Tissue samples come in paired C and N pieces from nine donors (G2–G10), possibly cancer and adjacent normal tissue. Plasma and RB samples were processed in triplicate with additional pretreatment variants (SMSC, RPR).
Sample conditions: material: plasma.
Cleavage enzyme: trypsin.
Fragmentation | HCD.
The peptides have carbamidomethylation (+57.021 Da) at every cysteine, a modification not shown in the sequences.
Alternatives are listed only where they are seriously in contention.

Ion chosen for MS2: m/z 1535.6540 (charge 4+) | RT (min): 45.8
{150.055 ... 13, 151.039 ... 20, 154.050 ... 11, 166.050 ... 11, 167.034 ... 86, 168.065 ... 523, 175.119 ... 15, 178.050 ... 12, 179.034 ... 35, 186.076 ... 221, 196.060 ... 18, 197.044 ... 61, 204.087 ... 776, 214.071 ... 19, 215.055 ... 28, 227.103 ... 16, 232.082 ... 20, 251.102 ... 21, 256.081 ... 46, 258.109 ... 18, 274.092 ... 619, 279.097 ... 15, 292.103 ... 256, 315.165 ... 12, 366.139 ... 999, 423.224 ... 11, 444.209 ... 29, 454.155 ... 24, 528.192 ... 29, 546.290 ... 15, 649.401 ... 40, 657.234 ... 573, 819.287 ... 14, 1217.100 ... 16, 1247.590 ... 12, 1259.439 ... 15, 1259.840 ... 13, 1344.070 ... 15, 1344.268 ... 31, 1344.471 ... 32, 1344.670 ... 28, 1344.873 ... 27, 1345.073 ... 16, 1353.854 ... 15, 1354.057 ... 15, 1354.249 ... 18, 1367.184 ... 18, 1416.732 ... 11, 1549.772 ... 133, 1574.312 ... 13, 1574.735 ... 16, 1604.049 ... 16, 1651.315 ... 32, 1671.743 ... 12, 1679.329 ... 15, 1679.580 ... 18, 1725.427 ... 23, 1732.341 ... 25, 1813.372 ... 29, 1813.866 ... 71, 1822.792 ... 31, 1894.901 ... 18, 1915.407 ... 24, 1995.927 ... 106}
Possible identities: unidentified
Precursor neutral mass: 6138.587 Da